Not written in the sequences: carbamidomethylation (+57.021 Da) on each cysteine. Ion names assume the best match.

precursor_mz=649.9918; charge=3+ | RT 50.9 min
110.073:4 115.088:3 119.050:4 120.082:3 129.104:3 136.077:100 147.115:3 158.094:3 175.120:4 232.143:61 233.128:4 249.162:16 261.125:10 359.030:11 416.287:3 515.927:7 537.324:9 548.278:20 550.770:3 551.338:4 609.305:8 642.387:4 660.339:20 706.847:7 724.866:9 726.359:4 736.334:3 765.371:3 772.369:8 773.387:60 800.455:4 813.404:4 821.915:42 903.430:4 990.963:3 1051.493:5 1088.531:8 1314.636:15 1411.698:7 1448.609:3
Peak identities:
y_1 +R 175.12
y_2 +G 232.14
y_5 +YVD 609.31
y_6 +Y 772.37
y_10++ 660.34
y_11++ +E 724.87
y_12++ +P 773.39
y_13++ +P 821.92
y_13+++ 548.28
y_1-NH3 158.09
y_13-NH3++ 813.40
a_2 115.09
internal-YP-CO 233.13
internal-YP 261.13
imm(F) 120.08
imm(Y) 136.08
Rank 1: AAYPPELRFMYYVDGR [0.99]
Modified residues: none | Formula: C91H130N22O24S | Theoretical neutral mass: 1946.9349 Da | Share of listed intensity explained: 72% | Source protein: Toll/interleukin-1 receptor domain-containing adapter protein (TIRAP, P58753) | Precursor neutral mass: 1946.954 Da | Order not shown by the fragments: A1-Y3, L7-M10, Y12-D14

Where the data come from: Sample source (organism): Homo sapiens. enzyme=trypsin. Fragmentation used: HCD.